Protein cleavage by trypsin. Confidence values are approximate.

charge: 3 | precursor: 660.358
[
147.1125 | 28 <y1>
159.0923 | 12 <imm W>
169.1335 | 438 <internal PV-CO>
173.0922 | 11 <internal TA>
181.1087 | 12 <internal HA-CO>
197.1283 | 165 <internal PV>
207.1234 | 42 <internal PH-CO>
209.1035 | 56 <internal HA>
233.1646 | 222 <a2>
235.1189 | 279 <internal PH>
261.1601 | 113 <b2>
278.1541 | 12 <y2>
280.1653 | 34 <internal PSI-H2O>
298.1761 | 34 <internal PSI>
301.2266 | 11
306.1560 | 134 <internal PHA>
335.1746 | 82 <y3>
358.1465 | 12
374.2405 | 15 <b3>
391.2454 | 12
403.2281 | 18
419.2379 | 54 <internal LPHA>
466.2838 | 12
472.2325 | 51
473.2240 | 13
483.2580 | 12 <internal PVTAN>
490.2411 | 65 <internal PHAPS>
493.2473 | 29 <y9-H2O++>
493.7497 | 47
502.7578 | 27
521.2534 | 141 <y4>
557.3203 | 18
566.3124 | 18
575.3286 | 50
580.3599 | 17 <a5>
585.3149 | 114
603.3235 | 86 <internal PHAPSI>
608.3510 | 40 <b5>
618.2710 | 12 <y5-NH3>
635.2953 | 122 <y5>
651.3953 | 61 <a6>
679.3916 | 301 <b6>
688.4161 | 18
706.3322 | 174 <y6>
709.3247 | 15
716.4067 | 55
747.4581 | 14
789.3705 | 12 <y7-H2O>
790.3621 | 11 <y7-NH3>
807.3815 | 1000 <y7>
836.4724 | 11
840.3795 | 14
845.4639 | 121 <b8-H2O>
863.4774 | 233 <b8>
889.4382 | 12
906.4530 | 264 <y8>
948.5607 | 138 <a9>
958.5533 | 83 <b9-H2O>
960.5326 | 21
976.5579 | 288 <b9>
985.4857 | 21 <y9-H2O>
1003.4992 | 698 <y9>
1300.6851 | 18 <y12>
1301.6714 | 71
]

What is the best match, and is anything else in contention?
#1 FILPHAPSIPVTANWGMK - firm, 99%

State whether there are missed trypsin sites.
None.

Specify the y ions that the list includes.
y1, y2, y3, y4, y5, y6, y7, y8, y9 and y12.